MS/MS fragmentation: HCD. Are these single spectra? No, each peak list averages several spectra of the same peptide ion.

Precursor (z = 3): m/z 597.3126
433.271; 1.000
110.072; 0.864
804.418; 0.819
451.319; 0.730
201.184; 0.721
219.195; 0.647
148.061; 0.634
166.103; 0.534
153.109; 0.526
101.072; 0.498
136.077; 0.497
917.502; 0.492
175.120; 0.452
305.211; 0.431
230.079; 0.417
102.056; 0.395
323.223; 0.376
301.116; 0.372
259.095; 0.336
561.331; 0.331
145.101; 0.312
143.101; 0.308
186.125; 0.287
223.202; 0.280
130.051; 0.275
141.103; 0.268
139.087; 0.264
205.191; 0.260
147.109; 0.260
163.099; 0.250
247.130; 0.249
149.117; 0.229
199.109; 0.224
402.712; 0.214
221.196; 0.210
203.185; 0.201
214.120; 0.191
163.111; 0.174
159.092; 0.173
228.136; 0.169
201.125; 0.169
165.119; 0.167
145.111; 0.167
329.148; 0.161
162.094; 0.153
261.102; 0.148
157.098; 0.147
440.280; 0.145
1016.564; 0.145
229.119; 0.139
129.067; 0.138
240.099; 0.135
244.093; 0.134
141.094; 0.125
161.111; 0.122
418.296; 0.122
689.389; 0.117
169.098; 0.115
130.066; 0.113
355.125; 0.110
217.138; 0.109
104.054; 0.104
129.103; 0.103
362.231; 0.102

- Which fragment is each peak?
  433.271,b1
804.418,b4
148.061,y1
101.072,immonium Q
917.502,b5
305.211,tag ion
102.056,immonium E
301.116,NDA internal
561.331,b2
130.051,y1-H2O
247.130,y2
329.148,VND internal
1016.564,b6
229.119,y2-H2O
689.389,b3

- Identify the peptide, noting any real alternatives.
  [iTRAQ8plex]-QQQDLVNDALNVE
Conf.: very high
Next best: n/a